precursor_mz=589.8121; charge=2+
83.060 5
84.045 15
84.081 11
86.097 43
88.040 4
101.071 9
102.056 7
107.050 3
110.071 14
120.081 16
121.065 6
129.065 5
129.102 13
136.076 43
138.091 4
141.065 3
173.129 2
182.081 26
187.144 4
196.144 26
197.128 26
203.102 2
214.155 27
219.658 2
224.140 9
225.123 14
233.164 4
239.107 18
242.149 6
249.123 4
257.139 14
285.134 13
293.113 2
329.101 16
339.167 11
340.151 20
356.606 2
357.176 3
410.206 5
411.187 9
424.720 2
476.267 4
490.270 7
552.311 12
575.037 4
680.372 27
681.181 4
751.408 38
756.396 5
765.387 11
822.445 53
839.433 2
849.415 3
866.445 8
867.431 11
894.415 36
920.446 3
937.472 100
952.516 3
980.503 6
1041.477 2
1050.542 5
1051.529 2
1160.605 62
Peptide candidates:
#1 QLDAAQRTLY 99%
PTMs: none
Elemental formula: C51H83N15O17
Precursor error: +0.4 ppm
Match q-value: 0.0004
From protein: Zinc finger protein 543 (ZNF543, Q08ER8)
Protein positions: 25-34
Measured neutral mass: 1177.610 Da
Residues whose order the peaks leave open: Q1-L2, R7-L9
Ions assigned:
m/z 84.045: Imm-Q-NH3
m/z 86.097: Imm-L/I
m/z 88.040: Imm-D
m/z 101.071: a1
m/z 136.076: Imm-Y
m/z 182.081: y1
m/z 214.155: a2
m/z 224.140: b2-H2O
m/z 225.123: b2-NH3
m/z 242.149: b2
m/z 339.167: b3-H2O
m/z 340.151: b3-NH3
m/z 357.176: b3
m/z 410.206: b4-H2O
m/z 411.187: b4-NH3
m/z 490.270: b9-H2O++
m/z 552.311: y4
m/z 680.372: y5
m/z 751.408: y6
m/z 822.445: y7
m/z 866.445: b8-H2O
m/z 867.431: b8-NH3
m/z 920.446: y8-NH3
m/z 937.472: y8

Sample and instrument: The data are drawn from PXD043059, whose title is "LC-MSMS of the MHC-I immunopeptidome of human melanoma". organism=Homo sapiens. Sample details: extract: MHC class I immunoprecipitated peptides. Measurement was carried out with no protease digestion. Instrument = orbitrap.